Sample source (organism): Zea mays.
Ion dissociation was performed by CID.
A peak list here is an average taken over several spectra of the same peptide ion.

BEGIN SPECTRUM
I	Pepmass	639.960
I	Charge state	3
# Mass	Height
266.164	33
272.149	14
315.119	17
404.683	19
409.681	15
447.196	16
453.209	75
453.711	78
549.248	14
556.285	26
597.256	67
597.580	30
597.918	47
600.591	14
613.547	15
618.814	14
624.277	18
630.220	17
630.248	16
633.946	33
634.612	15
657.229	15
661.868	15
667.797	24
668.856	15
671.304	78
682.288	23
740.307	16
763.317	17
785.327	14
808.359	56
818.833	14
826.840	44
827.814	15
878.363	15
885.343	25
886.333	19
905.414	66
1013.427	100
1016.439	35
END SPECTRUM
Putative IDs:
1) KHGTC[+57.0215]SNLDPHDYFAR, confident
Mods: carbamidomethylation on C5
Calculated monoisotopic mass: 1916.8588 Da
Share of listed intensity explained: 69%
Bonds covered: 10 of 15
Order not fixed by the main ion series: G3-C5, L8-D9, F14-R16
Fragment assignments: y4+ (556.285), y6+ (808.359), y6++ (404.683), y7+ (905.414), y7++ (453.209), y11++ (667.797), y14++ (826.840), y15+++ (597.256), b2+ (266.164), b6+ (671.304), b7+ (785.327), b9+ (1013.427), b11++ (624.277), b13++ (763.317), p-H2O+++ (633.946), y7++ M+1 (453.711), y15+++ M+1 (597.580), y15+++ M+2 (597.918)